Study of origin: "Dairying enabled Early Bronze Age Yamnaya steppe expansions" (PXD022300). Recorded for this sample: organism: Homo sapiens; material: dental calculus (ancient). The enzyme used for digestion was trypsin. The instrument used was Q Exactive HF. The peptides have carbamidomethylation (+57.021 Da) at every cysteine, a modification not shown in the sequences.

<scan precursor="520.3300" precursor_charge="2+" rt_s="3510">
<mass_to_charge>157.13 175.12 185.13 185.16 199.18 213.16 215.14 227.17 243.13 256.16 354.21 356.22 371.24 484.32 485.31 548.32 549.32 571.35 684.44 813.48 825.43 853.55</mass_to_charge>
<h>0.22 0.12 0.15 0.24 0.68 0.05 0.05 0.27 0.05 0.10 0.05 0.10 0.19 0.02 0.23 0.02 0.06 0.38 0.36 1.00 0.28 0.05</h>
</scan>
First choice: IIEISIPVR
Confidence in the match: 0.99
Could also be: none in contention
PTMs: none
Chemical formula: C48H86N12O13
Calculated mass: 1038.6437 Da
Error: +1.6 ppm
Intensity explained: 70%
Backbone bonds with an ion: 6 of 8
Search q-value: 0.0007
Residues the ladder does not order: P7-V8
Ion assignments: {"175.12": "y1", "199.18": "a2", "215.14": "int. IE-CO", "227.17": "b2", "243.13": "int. IE", "354.21": "y3-NH3", "356.22": "b3", "371.24": "y3", "484.32": "y4", "571.35": "y5", "684.44": "y6", "813.48": "y7"}